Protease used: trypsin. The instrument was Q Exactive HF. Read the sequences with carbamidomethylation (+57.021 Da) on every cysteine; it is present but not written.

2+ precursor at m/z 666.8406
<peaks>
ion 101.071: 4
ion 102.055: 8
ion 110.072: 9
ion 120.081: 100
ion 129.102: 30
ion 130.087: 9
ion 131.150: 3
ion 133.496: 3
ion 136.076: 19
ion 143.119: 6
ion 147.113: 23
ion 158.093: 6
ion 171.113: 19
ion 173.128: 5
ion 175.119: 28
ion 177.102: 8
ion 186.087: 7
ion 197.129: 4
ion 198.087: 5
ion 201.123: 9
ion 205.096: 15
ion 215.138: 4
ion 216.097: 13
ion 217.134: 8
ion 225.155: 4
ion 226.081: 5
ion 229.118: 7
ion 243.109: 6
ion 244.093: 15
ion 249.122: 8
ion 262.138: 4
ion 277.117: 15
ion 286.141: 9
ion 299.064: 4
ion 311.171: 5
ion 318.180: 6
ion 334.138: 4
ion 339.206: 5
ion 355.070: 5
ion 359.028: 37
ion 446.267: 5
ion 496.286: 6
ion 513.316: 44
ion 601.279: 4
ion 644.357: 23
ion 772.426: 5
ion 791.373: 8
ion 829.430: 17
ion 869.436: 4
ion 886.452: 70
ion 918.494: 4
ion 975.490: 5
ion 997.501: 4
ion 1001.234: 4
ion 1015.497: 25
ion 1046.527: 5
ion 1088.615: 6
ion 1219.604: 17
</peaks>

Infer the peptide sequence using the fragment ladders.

With a charge of 2+, the precursor at m/z 666.8406 amounts to 1331.667 Da as a neutral molecule.

Take water plus a proton (19.018) as the start and read the y series from the C-terminus:
y1 175.119: +156.101 = R
y? 513.316: +338.197 = a gap, left open
y? 644.357: +131.041 = M
y? 772.426: +128.069 = Q
y? 829.430: +57.004 = G
y? 886.452: +57.022 = G
y? 1015.497: +129.045 = E
y? 1219.604: +204.107 = a gap (could be F + G, in either order)
MH+ exceeds the last y ion by 113.07, corresponding to L/I

The b ions, taken from the N-terminus, build up from a proton (1.007):
b2 171.113: +170.106 = a gap (could be A + V, or G + L/I, in either order)
b3 318.180: +147.067 = F

Between the cleavages of b 171.113 and y 1219.604, by the precursor mass: 57.04 = G

Sequence with mass gaps: LGFEGGQM(338.197 Da)R. Read L as L or I.

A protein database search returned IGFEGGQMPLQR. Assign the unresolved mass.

The gap of 338.197 is PLQ, calculated 338.195.
Total: 1331.666 Da calculated, 1331.667 Da from the precursor.

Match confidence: 0.99
Identified fragments: [(101.071, "imm(Q)"), (102.055, "imm(E)"), (120.081, "imm(F)"), (143.119, "a2"), (158.093, "y1-NH3"), (171.113, "b2"), (175.119, "y1"), (177.102, "int. GF-CO"), (186.087, "int. GQ"), (205.096, "int. GF"), (226.081, "int. EGG-H2O"), (243.109, "int. GGQ"), (244.093, "int. EGG"), (249.122, "int. FE-CO"), (277.117, "int. FE"), (318.180, "b3"), (334.138, "int. GFE"), (496.286, "y4-NH3"), (513.316, "y4"), (644.357, "y5"), (772.426, "y6"), (829.430, "y7"), (869.436, "y8-NH3"), (886.452, "y8"), (997.501, "y9-H2O"), (1015.497, "y9"), (1219.604, "y11")]